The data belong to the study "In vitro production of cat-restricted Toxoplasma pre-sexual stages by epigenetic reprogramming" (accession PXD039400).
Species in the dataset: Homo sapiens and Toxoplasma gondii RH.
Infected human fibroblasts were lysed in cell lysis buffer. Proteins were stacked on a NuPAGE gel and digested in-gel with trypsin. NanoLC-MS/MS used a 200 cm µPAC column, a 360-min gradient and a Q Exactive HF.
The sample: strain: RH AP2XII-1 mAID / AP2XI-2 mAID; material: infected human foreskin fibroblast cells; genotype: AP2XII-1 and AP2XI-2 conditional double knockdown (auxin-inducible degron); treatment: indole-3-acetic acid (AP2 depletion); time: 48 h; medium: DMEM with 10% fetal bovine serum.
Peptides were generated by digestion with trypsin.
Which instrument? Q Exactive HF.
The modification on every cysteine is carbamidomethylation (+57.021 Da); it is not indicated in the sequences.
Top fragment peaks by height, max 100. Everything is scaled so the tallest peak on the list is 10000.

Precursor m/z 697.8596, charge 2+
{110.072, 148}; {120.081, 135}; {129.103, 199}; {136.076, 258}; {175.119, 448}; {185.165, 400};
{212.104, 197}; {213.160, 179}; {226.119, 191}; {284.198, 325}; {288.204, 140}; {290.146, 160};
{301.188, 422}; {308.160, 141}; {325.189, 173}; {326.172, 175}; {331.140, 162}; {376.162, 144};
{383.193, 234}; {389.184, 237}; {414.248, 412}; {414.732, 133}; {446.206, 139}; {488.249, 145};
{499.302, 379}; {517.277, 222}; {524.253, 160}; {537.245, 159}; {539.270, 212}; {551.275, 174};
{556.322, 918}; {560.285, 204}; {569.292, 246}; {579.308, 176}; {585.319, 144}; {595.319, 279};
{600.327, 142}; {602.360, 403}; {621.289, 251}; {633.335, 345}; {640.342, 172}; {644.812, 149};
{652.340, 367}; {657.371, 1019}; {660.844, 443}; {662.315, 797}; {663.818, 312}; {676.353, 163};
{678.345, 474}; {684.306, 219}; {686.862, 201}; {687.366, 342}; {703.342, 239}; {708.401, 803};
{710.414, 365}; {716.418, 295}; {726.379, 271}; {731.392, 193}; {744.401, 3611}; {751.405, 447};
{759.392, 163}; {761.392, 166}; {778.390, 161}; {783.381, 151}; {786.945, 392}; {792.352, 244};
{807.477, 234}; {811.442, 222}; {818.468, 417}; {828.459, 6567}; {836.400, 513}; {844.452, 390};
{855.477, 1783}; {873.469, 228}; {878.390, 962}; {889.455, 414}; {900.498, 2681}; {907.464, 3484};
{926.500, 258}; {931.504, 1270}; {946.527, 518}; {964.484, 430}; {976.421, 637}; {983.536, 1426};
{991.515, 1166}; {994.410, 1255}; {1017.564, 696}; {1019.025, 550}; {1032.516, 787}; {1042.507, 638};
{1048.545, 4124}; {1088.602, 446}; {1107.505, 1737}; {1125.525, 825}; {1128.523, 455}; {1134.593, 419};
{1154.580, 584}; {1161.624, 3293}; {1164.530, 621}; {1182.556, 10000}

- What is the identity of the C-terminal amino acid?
  Arginine, R.

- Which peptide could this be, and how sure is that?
  VLGW[Dioxidation]YSTGPQVR, probability 90%

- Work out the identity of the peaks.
  136.076  Imm-Y
175.119  y1
185.165  a2
213.160  b2
325.189  internal-PQV
389.184  internal-LGW[Dioxidation]
488.249  b4
499.302  y4
556.322  y5
640.342  y6-NH3
657.371  y6
744.401  y7
889.455  y8-H2O
907.464  y8
1125.525  y9
1182.556  y10

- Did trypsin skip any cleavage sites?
  Missed sites: 0.

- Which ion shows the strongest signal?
  The ion observed at m/z 1182.556 is y10. It represents the last 10 residues (GWYSTGPQVR), charge 1+.